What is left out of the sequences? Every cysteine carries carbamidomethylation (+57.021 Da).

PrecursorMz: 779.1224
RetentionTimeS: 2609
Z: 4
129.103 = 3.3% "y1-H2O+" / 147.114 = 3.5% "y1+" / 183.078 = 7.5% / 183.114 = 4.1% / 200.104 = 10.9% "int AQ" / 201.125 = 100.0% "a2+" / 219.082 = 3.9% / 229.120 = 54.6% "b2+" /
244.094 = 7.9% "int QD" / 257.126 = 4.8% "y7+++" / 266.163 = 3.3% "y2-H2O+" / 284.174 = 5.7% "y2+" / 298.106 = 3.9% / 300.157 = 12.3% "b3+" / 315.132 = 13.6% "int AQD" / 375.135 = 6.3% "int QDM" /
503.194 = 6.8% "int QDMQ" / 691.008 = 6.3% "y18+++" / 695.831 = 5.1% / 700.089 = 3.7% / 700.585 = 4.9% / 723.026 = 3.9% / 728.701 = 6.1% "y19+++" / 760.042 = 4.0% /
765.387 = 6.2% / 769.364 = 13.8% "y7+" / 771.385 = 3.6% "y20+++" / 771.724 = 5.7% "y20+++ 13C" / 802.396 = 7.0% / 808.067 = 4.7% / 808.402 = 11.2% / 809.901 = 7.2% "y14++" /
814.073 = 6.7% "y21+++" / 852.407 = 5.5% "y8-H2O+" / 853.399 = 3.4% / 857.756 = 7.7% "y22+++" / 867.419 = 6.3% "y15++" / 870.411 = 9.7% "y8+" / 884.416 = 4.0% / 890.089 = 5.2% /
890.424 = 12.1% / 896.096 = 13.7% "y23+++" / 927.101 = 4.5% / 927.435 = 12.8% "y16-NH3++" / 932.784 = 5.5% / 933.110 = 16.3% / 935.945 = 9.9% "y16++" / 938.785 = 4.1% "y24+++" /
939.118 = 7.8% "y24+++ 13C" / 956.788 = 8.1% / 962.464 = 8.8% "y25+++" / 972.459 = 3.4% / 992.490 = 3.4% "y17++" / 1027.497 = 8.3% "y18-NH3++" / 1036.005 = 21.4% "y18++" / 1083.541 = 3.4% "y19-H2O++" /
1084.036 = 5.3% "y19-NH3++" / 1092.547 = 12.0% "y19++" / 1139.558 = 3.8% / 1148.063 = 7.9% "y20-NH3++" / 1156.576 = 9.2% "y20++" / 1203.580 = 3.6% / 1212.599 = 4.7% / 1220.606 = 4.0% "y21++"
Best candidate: DLAQDMQQISLHDRPLMNHTGGEQNHK
Probability: 0.99
PTMs: none
Formula: C128H205N43O44S2
Monoisotopic mass: 3112.4567 Da
Error: +1.2 ppm
Explained intensity: 75%
Cleavages seen: 16 of 26
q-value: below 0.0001
Source protein: Bifunctional UDP-N-acetylglucosamine transferase and deubiquitinase ALG13 (LOC113500182, A0A7E5W7U2)
Organism: Trichoplusia ni
Precursor neutral mass: 3112.460 Da

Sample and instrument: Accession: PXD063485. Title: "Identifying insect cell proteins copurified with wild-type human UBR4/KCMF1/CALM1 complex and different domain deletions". Sample origin: Trichoplusia ni. Recorded for this sample: strain: High Five cells; material: purified recombinant human UBR4/KCMF1/CALM1 complex with copurified insect proteins; extract: HisTrap affinity and size-exclusion purification. Enzyme: trypsin. Which instrument and fragmentation? Orbitrap Exploris 480 and HCD.